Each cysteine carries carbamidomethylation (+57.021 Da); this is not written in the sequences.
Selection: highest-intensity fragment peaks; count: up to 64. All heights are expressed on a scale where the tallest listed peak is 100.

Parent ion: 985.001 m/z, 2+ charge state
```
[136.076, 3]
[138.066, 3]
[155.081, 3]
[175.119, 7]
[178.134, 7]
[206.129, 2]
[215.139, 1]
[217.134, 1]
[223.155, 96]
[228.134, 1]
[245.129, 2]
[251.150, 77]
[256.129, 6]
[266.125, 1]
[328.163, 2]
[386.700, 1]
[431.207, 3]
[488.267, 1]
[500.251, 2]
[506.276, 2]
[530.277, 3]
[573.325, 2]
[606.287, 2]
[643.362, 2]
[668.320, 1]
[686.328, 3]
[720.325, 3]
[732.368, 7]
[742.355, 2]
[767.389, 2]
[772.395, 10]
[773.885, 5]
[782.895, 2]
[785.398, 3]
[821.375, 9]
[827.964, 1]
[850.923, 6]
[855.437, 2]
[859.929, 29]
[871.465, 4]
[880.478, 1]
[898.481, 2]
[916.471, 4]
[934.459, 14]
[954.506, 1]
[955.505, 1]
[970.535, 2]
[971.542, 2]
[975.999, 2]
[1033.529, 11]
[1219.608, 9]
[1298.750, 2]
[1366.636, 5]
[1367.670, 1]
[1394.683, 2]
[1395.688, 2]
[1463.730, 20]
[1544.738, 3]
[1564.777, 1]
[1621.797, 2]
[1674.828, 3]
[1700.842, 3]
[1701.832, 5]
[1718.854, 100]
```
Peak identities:
mz,ion
175.119,y1 +R
606.287,y5
720.325,y6 +N
821.375,y7 +T
934.459,y8 +I
1033.529,y9 +V
1219.608,y10 +W
1463.730,y12 +PF
732.368,y12++
1564.777,y13 +T
782.895,y13++
1621.797,y14 +G
1718.854,y15 +P
859.929,y15++
916.471,y16++ +I
251.150,b2 +HI
506.276,b5 +PGT
773.885,y13-H2O++
1700.842,y15-H2O
1701.832,y15-NH3
850.923,y15-H2O++
488.267,b5-H2O
223.155,a2
975.999,precursor-H2O++
155.081,int. PG
215.139,int. IT
217.134,int. PF-CO
245.129,int. PF
256.129,int. PGT
431.207,int. PFW
500.251,int. PGTPF
530.277,int. PFWV
643.362,int. PFWVI
686.328,int. PGTPFW
Likeliest peptide: HIPGTPFWVITNTNTDR
Conf.: 0.99
Share of listed intensity explained: 86%
Bonds covered: 12 of 16
Organism: Photorhabdus laumondii
Observed mass: 1967.987 Da

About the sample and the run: organism=Photorhabdus laumondii. The protease here was trypsin. The spectra were recorded on Q Exactive.